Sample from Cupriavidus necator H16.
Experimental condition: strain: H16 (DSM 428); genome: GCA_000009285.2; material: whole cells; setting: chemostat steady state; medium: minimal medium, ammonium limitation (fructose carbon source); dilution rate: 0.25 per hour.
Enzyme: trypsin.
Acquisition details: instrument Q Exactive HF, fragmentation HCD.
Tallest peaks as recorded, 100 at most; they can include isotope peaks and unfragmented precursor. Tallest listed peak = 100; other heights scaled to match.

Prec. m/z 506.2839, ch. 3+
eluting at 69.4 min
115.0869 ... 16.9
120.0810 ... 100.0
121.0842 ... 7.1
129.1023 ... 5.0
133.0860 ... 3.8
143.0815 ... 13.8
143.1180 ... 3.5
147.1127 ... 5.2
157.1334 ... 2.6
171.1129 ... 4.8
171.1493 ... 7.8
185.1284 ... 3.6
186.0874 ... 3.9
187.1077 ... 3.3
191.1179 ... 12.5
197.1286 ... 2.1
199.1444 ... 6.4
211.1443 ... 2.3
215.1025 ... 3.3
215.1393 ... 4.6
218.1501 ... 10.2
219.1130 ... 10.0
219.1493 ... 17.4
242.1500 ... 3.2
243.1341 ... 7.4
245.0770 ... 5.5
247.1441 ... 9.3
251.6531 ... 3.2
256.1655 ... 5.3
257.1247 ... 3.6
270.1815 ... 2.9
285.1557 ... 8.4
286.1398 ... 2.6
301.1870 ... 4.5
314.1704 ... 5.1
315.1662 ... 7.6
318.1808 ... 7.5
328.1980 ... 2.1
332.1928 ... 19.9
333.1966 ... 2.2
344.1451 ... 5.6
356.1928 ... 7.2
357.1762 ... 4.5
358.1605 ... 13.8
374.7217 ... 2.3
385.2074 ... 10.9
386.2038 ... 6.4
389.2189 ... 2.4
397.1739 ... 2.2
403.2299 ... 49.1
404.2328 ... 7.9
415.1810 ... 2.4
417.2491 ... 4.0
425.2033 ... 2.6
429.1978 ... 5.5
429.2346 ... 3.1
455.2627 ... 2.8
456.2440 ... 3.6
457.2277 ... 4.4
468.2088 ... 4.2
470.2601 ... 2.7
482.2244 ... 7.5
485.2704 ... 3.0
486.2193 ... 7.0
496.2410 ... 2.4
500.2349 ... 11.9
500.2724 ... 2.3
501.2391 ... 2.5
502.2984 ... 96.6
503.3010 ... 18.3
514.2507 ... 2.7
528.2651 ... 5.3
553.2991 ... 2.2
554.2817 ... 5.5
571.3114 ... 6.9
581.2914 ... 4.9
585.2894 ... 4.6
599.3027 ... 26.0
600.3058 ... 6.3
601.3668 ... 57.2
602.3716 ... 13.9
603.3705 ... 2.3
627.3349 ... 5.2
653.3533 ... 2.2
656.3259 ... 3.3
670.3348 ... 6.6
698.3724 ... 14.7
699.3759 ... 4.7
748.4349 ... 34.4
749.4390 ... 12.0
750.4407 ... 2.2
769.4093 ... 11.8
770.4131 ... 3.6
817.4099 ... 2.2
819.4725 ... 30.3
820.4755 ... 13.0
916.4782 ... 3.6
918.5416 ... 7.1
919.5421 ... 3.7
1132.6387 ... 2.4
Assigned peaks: a2 = 115.0869, imm F = 120.0810, imm F iso1 = 121.0842, y1-H2O = 129.1023, b2 = 143.0815, int VA-CO = 143.1180, y1 = 147.1127, int AL-CO = 157.1334, int VA = 171.1129, int VV-CO = 171.1493, int AL = 185.1284, int AN = 186.0874, int DV-CO = 187.1077, int AF-CO = 191.1179, int VV = 199.1444, int DV = 215.1025, int LE-CO = 215.1393, y2 = 218.1501, int AF = 219.1130, int FV-CO = 219.1493, int LE = 243.1341, int ED = 245.0770, int FV = 247.1441, y5++ = 251.6531, b3 = 256.1655, int ANA = 257.1247, int VVA = 270.1815, int VAN = 285.1557, y6++ = 301.1870, int ALE = 314.1704, y3-NH3 = 315.1662, int VAF = 318.1808, y3 = 332.1928, y3 iso1 = 333.1966, int EDV = 344.1451, int VANA = 356.1928, int LED = 358.1605, y7++ = 374.7217, b4 = 385.2074, y4-NH3 = 386.2038, y4 = 403.2299, y4 iso1 = 404.2328, int VVAF = 417.2491, int ALED = 429.1978, int LEDV = 457.2277, b5-H2O = 482.2244, y5-NH3 = 485.2704, b5 = 500.2349, b5 iso1 = 501.2391, y5 = 502.2984, y5 iso1 = 503.3010, a6 = 571.3114, b6-H2O = 581.2914, b6 = 599.3027, b6 iso1 = 600.3058, y6 = 601.3668, y6 iso1 = 602.3716, y6 iso2 = 603.3705, b7 = 698.3724, b7 iso1 = 699.3759, y7 = 748.4349, y7 iso1 = 749.4390, y7 iso2 = 750.4407, b8 = 769.4093, b8 iso1 = 770.4131, y8 = 819.4725, y8 iso1 = 820.4755, b9 = 916.4782, y9 = 918.5416, y9 iso1 = 919.5421, y11 = 1132.6387
Leading candidate: AALEDVVAFVVANAK (almost certain, 99%)
Modifications: none
Molecular formula: C69H113N17O21
Calculated mass: 1515.8297 Da
Explained intensity: 90%
Order not shown by the fragments: none